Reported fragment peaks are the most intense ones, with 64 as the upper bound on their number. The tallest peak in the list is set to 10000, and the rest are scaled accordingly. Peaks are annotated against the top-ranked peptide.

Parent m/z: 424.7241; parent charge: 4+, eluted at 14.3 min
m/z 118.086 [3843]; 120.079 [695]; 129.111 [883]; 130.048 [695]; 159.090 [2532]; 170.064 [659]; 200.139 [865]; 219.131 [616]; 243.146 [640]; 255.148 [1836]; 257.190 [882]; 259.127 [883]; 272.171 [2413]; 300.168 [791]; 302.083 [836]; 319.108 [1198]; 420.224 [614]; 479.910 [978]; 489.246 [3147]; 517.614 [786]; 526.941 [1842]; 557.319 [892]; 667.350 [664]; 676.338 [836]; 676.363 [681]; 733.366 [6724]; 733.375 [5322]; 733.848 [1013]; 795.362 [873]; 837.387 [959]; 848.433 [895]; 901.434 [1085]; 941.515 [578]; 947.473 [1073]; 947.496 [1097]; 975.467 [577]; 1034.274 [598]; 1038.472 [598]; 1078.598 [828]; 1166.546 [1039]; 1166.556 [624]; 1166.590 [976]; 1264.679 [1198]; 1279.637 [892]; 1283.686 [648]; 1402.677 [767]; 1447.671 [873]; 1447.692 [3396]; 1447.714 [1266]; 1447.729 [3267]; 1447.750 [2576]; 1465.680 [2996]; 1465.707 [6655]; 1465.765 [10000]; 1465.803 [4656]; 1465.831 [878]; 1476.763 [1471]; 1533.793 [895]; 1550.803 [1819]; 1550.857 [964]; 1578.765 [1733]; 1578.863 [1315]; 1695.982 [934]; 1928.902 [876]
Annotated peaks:
118.086	y1
159.090	Imm-W
272.171	a2
300.168	b2
420.224	precursor-H2O⁴⁺
489.246	b12³⁺
526.941	b13³⁺
557.319	b4
676.338	b11²⁺
733.366	b12²⁺
941.515	b7
1078.598	b8
1447.714	b12-H2O
1465.707	b12
First choice: WLKELRDHADSNIV (confident)
Mods: none
Elemental formula: C75H118N22O23
Calculated mass: 1694.8740 Da
Matched intensity: 31%
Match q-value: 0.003
Precursor neutral mass: 1694.867 Da

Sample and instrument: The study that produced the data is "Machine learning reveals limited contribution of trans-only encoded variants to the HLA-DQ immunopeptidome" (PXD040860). The biological material was derived from Homo sapiens. The sample: run type: fraction series; strain: IHW09004; material: HLA-homozygous B lymphoblastoid cells; medium: RPMI with 15% fetal bovine serum and sodium pyruvate; extract: HLA-DQ-bound peptides (SPVL3 antibody affinity eluate); fraction: RP-HPLC fraction 21. Digestion protocol: none (no protease). The instrument was TripleTOF 5600.